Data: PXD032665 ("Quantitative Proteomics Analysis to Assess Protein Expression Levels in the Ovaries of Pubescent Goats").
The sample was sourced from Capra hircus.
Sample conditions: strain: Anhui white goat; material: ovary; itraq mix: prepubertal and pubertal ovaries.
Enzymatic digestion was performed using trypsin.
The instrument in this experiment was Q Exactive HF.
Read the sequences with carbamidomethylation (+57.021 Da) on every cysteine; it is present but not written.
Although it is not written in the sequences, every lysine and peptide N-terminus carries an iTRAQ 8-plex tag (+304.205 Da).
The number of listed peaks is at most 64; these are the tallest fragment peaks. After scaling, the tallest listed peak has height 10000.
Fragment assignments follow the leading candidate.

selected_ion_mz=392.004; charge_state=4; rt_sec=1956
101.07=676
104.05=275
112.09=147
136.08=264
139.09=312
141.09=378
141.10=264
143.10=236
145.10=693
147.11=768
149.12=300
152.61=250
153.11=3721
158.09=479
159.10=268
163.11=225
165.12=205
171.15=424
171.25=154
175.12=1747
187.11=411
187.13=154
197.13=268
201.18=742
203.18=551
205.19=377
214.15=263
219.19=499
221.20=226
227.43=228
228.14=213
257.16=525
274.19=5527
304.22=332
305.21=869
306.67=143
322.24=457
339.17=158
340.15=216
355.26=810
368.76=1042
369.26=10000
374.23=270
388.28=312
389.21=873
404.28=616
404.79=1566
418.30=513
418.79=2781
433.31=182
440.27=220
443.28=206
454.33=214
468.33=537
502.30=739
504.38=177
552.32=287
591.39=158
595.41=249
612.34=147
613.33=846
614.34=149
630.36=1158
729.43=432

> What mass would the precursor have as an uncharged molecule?
1563.987 Da, i.e. (m/z − 1.00728) × 4.

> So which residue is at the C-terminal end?
R, that is, arginine.

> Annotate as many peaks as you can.
175.12 [y1], 274.19 [y2], 389.21 [y3], 502.30 [y4], 630.36 [y5], 729.43 [y6], 369.26 [b1++], 418.79 [b2++], 468.33 [b3++], 158.09 [y1-NH3], 257.16 [y2-NH3], 612.34 [y5-H2O], 613.33 [y5-NH3], 306.67 [y5-H2O++], 228.14 [internal VQ], 101.07 [imm. Q], 112.09 [imm. R-NH3]

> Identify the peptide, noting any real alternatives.
KVVQLDVR
Assignment confidence: very high

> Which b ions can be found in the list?
b1, b2 and b3.

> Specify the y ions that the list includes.
y1, y2, y3, y4, y5 and y6.

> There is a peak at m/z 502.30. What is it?
At m/z 502.30 the ion is y4, which denotes the last 4 residues (LDVR), charge 1+.

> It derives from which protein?
Apoptosis-inducing factor 1, mitochondrial (AIFM1, A0A452DJR5), residues 232 to 239.